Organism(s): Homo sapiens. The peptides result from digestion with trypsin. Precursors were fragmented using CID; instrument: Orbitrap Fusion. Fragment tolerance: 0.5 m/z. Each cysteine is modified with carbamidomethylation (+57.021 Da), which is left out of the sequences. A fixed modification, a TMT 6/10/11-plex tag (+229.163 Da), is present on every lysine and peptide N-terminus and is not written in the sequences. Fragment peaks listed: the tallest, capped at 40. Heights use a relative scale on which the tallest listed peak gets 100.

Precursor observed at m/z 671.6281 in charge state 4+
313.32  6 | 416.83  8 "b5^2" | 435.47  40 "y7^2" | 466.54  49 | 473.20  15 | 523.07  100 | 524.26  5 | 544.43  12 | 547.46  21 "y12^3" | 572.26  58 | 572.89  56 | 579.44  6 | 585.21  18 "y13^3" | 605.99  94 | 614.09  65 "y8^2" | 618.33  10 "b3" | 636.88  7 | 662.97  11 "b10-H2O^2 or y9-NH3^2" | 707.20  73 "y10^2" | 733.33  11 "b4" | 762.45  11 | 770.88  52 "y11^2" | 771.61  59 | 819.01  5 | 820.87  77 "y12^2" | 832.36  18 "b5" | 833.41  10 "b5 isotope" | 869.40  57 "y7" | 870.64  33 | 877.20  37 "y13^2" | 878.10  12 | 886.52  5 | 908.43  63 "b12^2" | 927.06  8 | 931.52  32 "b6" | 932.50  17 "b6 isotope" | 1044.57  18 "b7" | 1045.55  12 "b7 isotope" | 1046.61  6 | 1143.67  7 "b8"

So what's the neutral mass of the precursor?
Mass (neutral) 2682.483 Da, computed as (m/z − 1.00728) × 4.

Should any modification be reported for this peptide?
None to report.

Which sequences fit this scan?
QLFDVVIVQADKPSFFTDR (high)

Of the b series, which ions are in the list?
b3, b4, b5, b6, b7, b8 and b12.